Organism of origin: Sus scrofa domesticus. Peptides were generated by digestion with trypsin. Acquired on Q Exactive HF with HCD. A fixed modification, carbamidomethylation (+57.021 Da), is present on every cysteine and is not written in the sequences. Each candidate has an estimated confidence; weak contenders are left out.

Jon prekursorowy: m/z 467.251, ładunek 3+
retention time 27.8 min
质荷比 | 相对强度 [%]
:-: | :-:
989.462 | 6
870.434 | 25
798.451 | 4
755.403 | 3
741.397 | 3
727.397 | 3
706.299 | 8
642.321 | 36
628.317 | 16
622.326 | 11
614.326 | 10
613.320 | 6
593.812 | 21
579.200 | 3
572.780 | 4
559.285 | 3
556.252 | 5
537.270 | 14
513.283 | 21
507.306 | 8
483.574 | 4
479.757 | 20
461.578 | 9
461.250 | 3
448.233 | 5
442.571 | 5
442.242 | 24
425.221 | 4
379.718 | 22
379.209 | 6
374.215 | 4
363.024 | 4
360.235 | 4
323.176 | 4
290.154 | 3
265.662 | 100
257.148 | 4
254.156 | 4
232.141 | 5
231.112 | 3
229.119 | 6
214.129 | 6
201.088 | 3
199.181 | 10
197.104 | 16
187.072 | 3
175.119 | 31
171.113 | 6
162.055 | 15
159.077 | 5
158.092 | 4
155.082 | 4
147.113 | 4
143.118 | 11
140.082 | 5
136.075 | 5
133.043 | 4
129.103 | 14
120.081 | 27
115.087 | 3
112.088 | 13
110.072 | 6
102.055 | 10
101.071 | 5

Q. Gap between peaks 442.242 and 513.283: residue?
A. Observed difference: 71.041. Matching residue: alanine (A). Residue mass: 71.037.

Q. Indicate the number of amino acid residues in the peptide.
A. 12 residues.

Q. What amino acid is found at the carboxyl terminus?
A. R (arginine).

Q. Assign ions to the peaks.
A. 265.66 y4^2; 642.32 b6; 175.12 y1; 870.43 b8; 442.24 b4; 379.72 y6^2; 593.81 y10^2; 513.28 b5; 479.76 y8^2; 628.32 y5-NH3; 197.10 b2-NH3; 537.27 y9^2; 112.09 imm(R-NH3); 102.06 imm(E); 614.33 a6; 461.58 precursor-NH3^3; 229.12 internal-LD; 613.32 b11^2; 214.13 b2; 159.08 internal-DA-CO; 101.07 imm(Q); 158.09 y1-NH3; 323.18 y5^2; 201.09 internal-AE; 755.40 b7; 187.07 internal-DA; 461.25 precursor-H2O^3; 741.40 y6-NH3

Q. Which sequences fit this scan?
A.
- GRLDAELDAQRR (99%)